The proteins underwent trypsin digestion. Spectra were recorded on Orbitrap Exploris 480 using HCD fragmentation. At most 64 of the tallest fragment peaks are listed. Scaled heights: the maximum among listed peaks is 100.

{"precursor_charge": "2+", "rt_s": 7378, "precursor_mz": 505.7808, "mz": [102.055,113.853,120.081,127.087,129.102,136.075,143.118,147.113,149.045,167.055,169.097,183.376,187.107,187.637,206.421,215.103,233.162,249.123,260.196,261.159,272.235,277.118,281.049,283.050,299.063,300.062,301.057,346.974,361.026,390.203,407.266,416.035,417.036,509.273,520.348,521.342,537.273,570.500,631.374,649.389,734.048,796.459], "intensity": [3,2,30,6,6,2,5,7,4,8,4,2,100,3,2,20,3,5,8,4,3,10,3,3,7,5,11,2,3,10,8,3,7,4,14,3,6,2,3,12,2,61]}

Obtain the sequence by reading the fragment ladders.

Precursor: m/z 505.7808; charge: 2+; neutral mass: 1009.547 Da.

Stepping through the y ions from the C-terminus, beginning from water plus a proton (19.018):
y1 147.113: +128.095 = K
y2 260.196: +113.083 = L/I
y3 407.266: +147.070 = F
y4 520.348: +113.082 = L/I
y5 649.389: +129.041 = E
y6 796.459: +147.070 = F
End of the y ladder to MH+: 214.10 = tentatively D + V, order unknown

Sequence with mass gaps: [gap 214.10]FELFLK. Any L could be I.

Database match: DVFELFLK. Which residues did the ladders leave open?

The gap of 214.10 is DV, calculated 214.095.
Total: 1009.548 Da calculated, 1009.547 Da from the precursor.

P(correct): 0.99
Assigned peaks: a(2) (187.107), y(6) (796.459), imm F (120.081), b(2) (215.103), y(4) (520.348), y(5) (649.389), FE internal (277.118), FEL internal (390.203), y(3) (407.266), y(2) (260.196), y(1) (147.113), FELF internal (537.273), y(1)-H2O (129.102), FE-CO internal (249.123), LF internal (261.159), imm E (102.055), y(5)-H2O (631.374), LF-CO internal (233.162)